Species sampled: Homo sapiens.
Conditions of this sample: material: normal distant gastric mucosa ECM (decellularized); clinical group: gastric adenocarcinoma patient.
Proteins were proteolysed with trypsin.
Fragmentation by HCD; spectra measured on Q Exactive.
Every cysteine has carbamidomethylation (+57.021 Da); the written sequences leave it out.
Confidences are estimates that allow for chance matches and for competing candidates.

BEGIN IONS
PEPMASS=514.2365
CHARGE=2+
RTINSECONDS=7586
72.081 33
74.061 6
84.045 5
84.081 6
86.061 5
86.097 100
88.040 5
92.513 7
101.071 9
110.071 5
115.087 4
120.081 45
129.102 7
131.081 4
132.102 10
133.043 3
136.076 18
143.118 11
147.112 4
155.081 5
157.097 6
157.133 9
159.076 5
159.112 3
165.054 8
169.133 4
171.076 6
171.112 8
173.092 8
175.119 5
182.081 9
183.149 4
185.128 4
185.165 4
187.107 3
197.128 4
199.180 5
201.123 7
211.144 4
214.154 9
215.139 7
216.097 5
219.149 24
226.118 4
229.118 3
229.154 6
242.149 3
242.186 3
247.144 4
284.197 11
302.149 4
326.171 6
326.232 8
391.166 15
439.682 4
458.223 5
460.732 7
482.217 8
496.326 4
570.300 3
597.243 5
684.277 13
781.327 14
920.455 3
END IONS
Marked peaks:
m/z 175.12: y1 +R
m/z 482.22: y3 +FC
m/z 597.24: y4 +D
m/z 684.28: y5 +S
m/z 781.33: y6 +P
m/z 391.17: y6²⁺
m/z 247.14: b2 +VF
m/z 219.15: a2
m/z 72.08: Imm-V
m/z 88.04: Imm-D
m/z 120.08: Imm-F
m/z 133.04: Imm-C(cam)
Sequences that fit: {"VFPSDFCR": "80%", "something unlisted": "20%"}
Measured neutral mass: 1026.458 Da